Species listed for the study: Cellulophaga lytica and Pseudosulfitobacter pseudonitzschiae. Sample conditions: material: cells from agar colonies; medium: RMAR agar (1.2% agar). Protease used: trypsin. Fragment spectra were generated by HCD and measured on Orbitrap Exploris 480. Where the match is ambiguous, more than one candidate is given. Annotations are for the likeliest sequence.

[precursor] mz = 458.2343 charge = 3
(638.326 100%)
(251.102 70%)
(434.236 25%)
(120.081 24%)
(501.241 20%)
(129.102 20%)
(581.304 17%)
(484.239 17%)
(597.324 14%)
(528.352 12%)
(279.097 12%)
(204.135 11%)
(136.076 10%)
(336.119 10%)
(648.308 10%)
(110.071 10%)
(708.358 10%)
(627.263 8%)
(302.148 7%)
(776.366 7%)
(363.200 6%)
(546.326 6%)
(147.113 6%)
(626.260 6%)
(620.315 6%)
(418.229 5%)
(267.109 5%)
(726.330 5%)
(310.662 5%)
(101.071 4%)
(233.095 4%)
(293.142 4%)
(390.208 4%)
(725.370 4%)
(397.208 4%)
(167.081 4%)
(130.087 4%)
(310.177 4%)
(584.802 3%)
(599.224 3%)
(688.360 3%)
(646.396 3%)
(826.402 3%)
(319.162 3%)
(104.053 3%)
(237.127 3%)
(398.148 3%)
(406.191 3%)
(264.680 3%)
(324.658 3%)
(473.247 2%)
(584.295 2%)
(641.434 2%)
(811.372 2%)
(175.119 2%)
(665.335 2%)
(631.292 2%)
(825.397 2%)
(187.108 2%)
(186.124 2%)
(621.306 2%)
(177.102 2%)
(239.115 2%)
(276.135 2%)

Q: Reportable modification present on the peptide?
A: None.

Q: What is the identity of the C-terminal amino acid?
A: Lysine, i.e. K.

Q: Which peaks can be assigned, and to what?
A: y1 = 147.113, y2 = 310.177, y3 = 397.208, y4 = 484.239, y5 = 597.324, b4 = 501.241, b5 = 648.308, b5^2 = 324.658, b6 = 776.366, y1-H2O = 129.102, y1-NH3 = 130.087, y6-NH3 = 708.358, a4 = 473.247, a5 = 620.315, Q immonium = 101.071, F immonium = 120.081, Y immonium = 136.076

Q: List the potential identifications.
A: SREQFQLSSYK, probability 99%
Likely co-fragmented peptide: HEMLDVVKVDGK/3 at m/z 457.24, with y2 = 204.135, b2 = 267.109, y3 = 319.162, b3 = 398.148, y4 = 418.229, y5 = 546.326, b5 = 626.260